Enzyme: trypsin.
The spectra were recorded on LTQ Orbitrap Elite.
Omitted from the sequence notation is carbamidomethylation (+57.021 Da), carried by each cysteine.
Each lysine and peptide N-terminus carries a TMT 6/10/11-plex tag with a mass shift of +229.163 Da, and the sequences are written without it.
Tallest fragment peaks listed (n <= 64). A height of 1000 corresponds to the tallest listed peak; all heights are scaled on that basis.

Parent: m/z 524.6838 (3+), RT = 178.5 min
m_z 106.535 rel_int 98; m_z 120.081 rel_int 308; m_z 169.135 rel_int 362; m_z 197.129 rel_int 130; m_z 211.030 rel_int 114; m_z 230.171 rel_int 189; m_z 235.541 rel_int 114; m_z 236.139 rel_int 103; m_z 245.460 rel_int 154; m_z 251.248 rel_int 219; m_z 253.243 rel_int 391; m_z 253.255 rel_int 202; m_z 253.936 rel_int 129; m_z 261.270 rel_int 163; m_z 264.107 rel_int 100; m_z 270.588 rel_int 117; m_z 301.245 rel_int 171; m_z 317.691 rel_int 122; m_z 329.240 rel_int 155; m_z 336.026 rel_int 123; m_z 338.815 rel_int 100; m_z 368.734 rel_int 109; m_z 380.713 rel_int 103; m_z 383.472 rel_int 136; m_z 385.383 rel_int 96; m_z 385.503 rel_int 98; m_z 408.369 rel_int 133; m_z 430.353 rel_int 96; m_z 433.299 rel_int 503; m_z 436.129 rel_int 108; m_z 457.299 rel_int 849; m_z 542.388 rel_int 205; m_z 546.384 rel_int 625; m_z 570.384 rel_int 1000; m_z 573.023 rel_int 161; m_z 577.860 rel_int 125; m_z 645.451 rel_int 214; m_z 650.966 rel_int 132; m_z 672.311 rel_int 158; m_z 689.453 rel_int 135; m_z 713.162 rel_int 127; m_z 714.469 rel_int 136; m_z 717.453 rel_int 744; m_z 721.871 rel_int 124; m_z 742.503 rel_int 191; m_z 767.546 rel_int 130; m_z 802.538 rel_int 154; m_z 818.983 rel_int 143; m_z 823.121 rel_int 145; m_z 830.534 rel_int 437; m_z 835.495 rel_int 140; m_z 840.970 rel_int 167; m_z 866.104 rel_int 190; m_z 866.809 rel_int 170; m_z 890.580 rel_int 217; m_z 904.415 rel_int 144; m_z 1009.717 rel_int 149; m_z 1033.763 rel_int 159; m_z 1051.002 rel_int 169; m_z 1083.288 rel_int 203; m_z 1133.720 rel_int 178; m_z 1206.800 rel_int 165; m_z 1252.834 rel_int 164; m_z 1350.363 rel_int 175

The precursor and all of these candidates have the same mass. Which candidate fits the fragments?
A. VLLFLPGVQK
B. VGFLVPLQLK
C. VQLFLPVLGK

C (VQLFLPVLGK).

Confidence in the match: 0.99
Annotation: {"433.299": "y2", "546.384": "y3", "645.451": "y4", "742.503": "y5", "329.240": "b1", "457.299": "b2", "570.384": "b3", "717.453": "b4", "830.534": "b5", "301.245": "a1", "542.388": "a3", "689.453": "a4", "802.538": "a5", "169.135": "internal PV-CO", "197.129": "internal PV", "120.081": "Imm-F", "230.171": "whole tag"}